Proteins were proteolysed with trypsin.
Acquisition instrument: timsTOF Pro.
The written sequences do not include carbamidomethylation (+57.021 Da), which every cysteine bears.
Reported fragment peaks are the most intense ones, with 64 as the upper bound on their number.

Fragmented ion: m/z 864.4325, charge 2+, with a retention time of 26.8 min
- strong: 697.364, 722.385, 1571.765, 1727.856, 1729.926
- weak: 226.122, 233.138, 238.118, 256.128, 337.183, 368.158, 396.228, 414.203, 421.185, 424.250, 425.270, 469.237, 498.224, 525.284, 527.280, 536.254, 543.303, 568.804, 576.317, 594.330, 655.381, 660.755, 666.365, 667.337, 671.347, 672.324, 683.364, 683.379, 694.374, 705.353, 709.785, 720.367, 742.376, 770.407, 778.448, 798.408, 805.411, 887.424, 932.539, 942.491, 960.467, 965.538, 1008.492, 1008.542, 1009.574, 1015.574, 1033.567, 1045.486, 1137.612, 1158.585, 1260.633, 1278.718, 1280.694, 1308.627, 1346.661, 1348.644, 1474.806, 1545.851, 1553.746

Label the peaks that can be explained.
[(671.35, "y(7)"), (887.42, "y(9) +TD"), (1045.49, "y(11) +SA"), (1158.59, "y(12) +L"), (1346.66, "y(14) +ST"), (1571.77, "y(16) +PQ"), (469.24, "b(5)"), (683.38, "b(7) +TL"), (770.41, "b(8) +S"), (942.49, "b(10) +AT"), (1553.75, "b(17)"), (655.38, "a(7)"), (1727.86, "precursor"), (414.20, "int. PQST"), (527.28, "int. PQSTL")]

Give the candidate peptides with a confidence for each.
{"GVPQSTLSATDPDVGAGR": "high, 99%"}

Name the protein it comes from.
TonB-dependent receptor (CCNA_02895, A0A0H3CBQ7), residues 934 to 951.

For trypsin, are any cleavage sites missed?
Zero.

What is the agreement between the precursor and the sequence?
We calculate m/z 864.4316, so the error is +1.1 ppm.